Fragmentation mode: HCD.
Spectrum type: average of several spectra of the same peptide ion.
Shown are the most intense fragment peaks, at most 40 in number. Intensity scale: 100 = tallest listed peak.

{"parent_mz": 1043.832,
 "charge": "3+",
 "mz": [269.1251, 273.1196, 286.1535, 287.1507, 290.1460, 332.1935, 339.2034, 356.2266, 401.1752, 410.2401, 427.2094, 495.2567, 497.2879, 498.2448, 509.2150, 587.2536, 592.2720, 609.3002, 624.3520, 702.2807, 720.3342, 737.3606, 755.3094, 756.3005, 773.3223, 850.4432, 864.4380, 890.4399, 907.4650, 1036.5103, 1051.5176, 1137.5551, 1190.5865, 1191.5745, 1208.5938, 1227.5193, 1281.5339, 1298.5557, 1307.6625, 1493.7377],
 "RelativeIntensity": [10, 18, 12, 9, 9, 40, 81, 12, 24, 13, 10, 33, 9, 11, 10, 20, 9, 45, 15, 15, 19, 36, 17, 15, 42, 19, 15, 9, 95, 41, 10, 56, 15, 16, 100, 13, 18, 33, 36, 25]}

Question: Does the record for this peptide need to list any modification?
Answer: Modifications to report: none.

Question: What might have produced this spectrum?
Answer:
- SGQQWDAPNGWAPLQWVATEGLQNYGQK (prob. 0.99)

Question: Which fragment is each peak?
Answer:
mz,ion
332.1935,y3+
495.2567,y4+
609.3002,y5+
737.3606,y6+
850.4432,y7+
907.4650,y8+
1036.5103,y9+
1137.5551,y10+
1208.5938,y11+
1307.6625,y12+
1493.7377,y13+
273.1196,b3+
401.1752,b4+
587.2536,b5+
702.2807,b6+
773.3223,b7+
1227.5193,b11+
1298.5557,b12+
592.2720,y5-NH3+
720.3342,y6-NH3+
890.4399,y8-NH3+
1190.5865,y11-H2O+
1191.5745,y11-NH3+
755.3094,b7-H2O+
756.3005,b7-NH3+
1281.5339,b12-NH3+
269.1251,int. PNG
286.1535,int. WV
339.2034,int. PLQ
410.2401,int. APLQ
624.3520,int. PLQWV

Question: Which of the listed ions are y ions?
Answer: y3, y4, y5, y6, y7, y8, y9, y10, y11, y12 and y13.

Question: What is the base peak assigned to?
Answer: The ion y11+ accounts for m/z 1208.5938: the last 11 residues (ATEGLQNYGQK), charge 1+.

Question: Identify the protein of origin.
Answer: Periplasmic trehalase (treA, P13482), residues 443 to 470.